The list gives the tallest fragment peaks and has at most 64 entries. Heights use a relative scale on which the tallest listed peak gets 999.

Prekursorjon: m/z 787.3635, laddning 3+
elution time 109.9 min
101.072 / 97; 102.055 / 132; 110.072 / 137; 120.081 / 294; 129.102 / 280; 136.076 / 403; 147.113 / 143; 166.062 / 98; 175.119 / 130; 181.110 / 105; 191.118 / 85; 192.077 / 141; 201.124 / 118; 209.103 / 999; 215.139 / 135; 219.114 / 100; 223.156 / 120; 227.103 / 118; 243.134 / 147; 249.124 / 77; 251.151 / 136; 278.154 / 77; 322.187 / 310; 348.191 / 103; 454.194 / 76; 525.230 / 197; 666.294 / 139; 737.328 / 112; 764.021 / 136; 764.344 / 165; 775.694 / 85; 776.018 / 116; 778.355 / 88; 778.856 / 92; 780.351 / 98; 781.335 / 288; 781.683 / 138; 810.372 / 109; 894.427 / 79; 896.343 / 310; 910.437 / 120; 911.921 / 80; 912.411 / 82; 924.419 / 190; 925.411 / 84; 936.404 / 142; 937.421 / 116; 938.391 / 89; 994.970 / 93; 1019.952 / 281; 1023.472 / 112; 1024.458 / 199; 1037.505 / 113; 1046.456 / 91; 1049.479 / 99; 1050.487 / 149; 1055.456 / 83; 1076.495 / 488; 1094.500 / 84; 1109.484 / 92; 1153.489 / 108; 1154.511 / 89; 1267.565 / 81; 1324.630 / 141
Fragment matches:
y1	147.113
y2	278.154
y5	666.294
y7	896.343
y9	1153.489
y15²⁺	911.921
y17²⁺	1019.952
y18²⁺	1076.495
b2	209.103
b3	322.187
b8	894.427
b9	1023.472
b10	1094.500
y1-H2O	129.102
a2	181.110
precursor-NH3³⁺	781.683
internal LS	201.124
internal EL-CO	215.139
internal HL-CO	223.156
internal EL	243.134
internal HL	251.151
immonium Q	101.072
immonium E	102.055
immonium H	110.072
Hits:
1. AHLSENELEALEKN[Deamidated]DMEQMK, probability 95%
Formula: C97H158N26O38S2
Theoretical neutral mass: 2359.0672 Da
Precursor mass error: +0.6 ppm
Protein match: RNA-binding protein 10 (RBM10, P98175)

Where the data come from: Taxonomy: Homo sapiens. Sample conditions: material: FFPE prostate tissue; extract: whole cell protein extract; method: super-SILAC spike-in, SAX fractionation, Q Exactive. The proteins underwent trypsin digestion. Spectra were acquired by HCD fragmentation.